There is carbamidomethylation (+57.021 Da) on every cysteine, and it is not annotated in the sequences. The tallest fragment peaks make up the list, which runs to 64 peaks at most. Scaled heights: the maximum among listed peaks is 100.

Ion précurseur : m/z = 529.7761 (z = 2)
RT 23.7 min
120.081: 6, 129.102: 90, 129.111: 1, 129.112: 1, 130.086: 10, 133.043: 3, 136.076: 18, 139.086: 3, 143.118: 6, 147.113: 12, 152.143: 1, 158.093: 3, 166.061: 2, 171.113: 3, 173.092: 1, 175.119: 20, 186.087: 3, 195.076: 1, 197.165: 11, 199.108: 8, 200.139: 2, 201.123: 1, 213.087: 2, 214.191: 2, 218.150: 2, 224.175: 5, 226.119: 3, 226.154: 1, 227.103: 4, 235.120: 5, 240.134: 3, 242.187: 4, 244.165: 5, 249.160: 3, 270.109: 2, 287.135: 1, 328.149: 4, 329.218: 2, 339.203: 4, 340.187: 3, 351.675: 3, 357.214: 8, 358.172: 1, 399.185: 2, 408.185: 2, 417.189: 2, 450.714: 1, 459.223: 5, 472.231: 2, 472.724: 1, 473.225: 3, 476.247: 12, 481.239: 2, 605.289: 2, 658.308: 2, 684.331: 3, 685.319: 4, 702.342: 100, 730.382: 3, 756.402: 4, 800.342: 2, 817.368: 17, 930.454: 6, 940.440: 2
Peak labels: 175.119 y1; 476.247 y4; 605.289 y5; 702.342 y6; 351.675 y6++; 817.368 y7; 930.454 y8; 242.187 b2; 357.214 b3; 158.093 y1-NH3; 287.135 y2-NH3; 358.172 y3-NH3; 459.223 y4-NH3; 684.331 y6-H2O; 685.319 y6-NH3; 800.342 y7-NH3; 224.175 b2-H2O; 339.203 b3-H2O; 340.187 b3-NH3; 214.191 a2; 329.218 a3; 173.092 int. TA; 199.108 int. PE-CO; 213.087 int. DP; 227.103 int. PE; 328.149 int. PET; 399.185 int. PETA; 129.112 immonium R
First choice: KIDPETAER (high, 99%)
Formula: C44H75N13O17
Mass error: -2.6 ppm
Matched intensity: 51%
Backbone bonds with an ion: 6 of 8
Source protein: tRNA dimethylallyltransferase 1 (miaA1, Q73RN1)
Protein's organism: Treponema denticola
Observed mass: 1057.538 Da
Stretches of unproven order: T6-E8

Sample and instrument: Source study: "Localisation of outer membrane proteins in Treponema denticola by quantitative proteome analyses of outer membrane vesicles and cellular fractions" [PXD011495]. The origin of the sample is Treponema denticola ATCC 35405. Sample conditions: strain: ATCC 35405. Enzymatic digestion was performed using trypsin. MS2 spectra: HCD, acquired on Q Exactive.